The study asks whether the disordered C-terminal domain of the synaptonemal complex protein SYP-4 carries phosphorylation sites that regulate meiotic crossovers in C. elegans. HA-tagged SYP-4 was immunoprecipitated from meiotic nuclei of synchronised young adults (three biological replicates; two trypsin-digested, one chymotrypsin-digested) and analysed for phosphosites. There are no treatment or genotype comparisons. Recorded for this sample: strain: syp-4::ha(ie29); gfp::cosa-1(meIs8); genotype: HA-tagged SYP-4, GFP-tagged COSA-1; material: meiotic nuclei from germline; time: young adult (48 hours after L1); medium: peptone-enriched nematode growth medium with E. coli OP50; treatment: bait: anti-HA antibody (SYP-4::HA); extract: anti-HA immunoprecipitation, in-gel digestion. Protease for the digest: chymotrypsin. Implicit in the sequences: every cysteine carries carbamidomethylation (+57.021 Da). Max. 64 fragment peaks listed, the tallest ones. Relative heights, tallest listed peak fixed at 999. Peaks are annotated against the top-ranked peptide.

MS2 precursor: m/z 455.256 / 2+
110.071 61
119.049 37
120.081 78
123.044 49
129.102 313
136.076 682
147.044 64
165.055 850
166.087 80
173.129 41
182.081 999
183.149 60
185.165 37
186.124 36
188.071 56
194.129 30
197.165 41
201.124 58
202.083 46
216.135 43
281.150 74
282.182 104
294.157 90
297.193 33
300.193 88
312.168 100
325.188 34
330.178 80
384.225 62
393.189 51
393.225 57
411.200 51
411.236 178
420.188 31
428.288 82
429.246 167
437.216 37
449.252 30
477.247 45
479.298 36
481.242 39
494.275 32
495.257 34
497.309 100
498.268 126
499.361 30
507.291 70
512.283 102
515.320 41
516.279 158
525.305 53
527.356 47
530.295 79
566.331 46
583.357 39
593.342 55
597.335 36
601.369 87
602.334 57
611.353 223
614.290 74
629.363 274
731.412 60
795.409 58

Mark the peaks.
y1 182.081, y2 281.150, b2 202.083, b3 330.178, b4 429.246, b5 516.279, b6 629.363, b3-H2O 312.168, b4-H2O 411.236, b5-H2O 498.268, b6-H2O 611.353, a6 601.369, internal SL-CO 173.129, internal SL 201.124, internal SK 216.135, internal VSL-H2O 282.182, internal VSL 300.193, internal KVSL 428.288, immonium Y 136.076

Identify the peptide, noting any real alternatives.
- NSKVSLVY (99%)

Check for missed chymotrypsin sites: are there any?
Cleavage did not occur after L6; the total is 1.

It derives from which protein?
ATP synthase subunit beta, mitochondrial (atp-2, P46561), residues 271 to 278.

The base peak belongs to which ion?
m/z 182.081 is y1: the last residue (Y), charge 1+.

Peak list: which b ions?
b2, b3, b4, b5 and b6.